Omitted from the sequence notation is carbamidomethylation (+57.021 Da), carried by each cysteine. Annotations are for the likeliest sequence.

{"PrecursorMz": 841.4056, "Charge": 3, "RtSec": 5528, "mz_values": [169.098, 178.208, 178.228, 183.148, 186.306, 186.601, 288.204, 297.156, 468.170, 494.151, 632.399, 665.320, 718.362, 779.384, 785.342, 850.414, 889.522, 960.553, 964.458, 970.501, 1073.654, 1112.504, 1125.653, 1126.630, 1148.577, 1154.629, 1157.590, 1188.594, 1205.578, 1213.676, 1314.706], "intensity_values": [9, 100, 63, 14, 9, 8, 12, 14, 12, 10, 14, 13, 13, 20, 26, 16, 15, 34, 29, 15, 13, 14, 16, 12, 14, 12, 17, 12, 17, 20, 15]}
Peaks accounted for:
mz,ion
288.204,y2
779.384,y7
850.414,y8
964.458,y9
1205.578,y11
186.601,b2^2
1188.594,y11-NH3
Interpretation: EK(+114.04)PSPSMFGELLQNASTMGDLR (0.90)
Modified residues: a diglycine remnant of ubiquitin on K2; Calculated mass: 2521.1941 Da; Mass error: +0.3 ppm; Bonds covered: 6 of 21; Species: Homo sapiens; Order not shown by the fragments: E1-K2, P3-L11, L12-Q13, S16-D20, L21-R22

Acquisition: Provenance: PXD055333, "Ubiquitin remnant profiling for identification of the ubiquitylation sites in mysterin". The sample comes from Homo sapiens. The sample: strain: HEK293T; material: cells; genotype: mysterin RING finger mutant (H4014N) overexpression; extract: K-ε-GG ubiquitin remnant peptide enrichment. The proteins were cleaved with trypsin. Recorded with HCD fragmentation (instrument: Orbitrap Fusion Lumos).